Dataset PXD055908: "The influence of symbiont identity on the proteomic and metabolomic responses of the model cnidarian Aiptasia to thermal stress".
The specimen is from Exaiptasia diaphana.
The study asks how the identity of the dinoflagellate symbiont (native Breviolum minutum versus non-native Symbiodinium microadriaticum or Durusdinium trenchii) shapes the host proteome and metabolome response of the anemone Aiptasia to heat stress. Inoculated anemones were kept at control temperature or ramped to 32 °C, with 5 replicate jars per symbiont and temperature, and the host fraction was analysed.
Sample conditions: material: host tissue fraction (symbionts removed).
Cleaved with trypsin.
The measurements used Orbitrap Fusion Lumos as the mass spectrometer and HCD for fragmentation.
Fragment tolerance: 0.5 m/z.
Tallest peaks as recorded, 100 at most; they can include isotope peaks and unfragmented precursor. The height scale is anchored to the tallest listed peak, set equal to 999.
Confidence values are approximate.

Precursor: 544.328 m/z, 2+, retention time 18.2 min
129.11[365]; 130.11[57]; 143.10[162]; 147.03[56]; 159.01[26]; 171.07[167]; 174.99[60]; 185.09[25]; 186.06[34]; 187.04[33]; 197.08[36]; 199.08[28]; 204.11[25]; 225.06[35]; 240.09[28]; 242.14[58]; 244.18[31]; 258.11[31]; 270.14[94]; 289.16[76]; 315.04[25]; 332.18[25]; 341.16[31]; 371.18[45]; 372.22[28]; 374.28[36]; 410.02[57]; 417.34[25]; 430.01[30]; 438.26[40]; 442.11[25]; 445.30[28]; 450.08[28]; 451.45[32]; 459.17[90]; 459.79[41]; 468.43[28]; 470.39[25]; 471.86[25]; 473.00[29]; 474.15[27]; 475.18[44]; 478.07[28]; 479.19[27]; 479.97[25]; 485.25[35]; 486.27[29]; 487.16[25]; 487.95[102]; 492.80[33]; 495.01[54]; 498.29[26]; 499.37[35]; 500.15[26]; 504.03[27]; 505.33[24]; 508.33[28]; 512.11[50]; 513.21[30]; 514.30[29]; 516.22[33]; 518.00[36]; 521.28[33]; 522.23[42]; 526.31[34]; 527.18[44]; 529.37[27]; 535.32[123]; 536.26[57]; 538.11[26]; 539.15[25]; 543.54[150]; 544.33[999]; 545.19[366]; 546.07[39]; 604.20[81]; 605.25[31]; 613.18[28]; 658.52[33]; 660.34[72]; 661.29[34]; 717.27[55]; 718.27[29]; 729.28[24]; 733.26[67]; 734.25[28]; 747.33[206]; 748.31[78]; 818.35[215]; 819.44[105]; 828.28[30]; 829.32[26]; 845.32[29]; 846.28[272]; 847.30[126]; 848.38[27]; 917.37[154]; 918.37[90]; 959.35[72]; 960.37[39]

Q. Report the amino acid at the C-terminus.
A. K = lysine.

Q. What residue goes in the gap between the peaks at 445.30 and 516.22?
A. Subtraction gives 70.92, which matches the residue mass of alanine (A) (71.04).

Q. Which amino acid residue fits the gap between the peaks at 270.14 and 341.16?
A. That is a gap of 71.02, so it matches alanine (A) (residue mass 71.04).

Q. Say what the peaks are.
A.
| m/z | ion |
|---|---|
| 147.03 | y1+ |
| 332.18 | y3+ |
| 445.30 | y4+ |
| 516.22 | y5+ |
| 660.34 | y7+ |
| 747.33 | y8+ |
| 374.28 | y8++ |
| 818.35 | y9+ |
| 917.37 | y10+ |
| 459.17 | y10++ |
| 171.07 | b2+ |
| 270.14 | b3+ |
| 341.16 | b4+ |
| 485.25 | b6+ |
| 129.11 | y1-H2O+ |
| 258.11 | y2-NH3+ |
| 315.04 | y3-NH3+ |
| 498.29 | y5-H2O+ |
| 729.28 | y8-H2O+ |
| 143.10 | a2+ |
| 242.14 | a3+ |
| 535.32 | parent-H2O++ |
| 661.29 | y7+ M+1 |
| 748.31 | y8+ M+1 |
| 819.44 | y9+ M+1 |
| 918.37 | y10+ M+1 |

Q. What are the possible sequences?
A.
- AVVASGSALGKK - high, 99%

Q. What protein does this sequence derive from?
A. Adenylate kinase (A0A913Y9L5), residues 76 to 87.